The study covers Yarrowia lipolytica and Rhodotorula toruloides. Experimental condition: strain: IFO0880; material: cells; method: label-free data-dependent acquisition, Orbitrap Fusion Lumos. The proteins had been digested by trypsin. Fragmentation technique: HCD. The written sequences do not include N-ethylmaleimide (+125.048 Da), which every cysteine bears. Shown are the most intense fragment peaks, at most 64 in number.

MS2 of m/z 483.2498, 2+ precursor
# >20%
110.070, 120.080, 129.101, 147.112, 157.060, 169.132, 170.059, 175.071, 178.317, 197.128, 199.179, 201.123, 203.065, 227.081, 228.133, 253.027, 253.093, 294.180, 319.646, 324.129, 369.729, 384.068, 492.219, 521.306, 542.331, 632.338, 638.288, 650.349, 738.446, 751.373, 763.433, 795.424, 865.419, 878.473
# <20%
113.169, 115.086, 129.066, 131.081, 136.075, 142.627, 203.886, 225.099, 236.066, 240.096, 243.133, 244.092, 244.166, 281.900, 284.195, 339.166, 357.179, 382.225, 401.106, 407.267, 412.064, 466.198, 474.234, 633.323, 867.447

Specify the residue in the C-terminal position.
K (lysine).

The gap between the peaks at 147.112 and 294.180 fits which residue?
The interval measures 147.068 and matches phenylalanine (F), residue mass 147.068.

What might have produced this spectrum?
SDIENIFK (prob. 0.99)

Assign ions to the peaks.
147.11 -> y1; 294.18 -> y2; 407.27 -> y3; 521.31 -> y4; 650.35 -> y5; 763.43 -> y6; 382.23 -> y6++; 203.07 -> b2; 129.10 -> y1-H2O; 632.34 -> y5-H2O; 633.32 -> y5-NH3; 175.07 -> a2; 339.17 -> internal-IEN-H2O; 357.18 -> internal-IEN; 120.08 -> immonium F

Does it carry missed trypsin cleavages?
Missed cleavages: none.

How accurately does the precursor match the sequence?
Using the theoretical m/z of 483.2506, one obtains an error of -1.6 ppm.

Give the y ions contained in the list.
y1, y2, y3, y4, y5 and y6.

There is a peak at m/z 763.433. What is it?
m/z: 763.433 | Ion: y6 | Description: the last 6 residues (IENIFK), charge 1+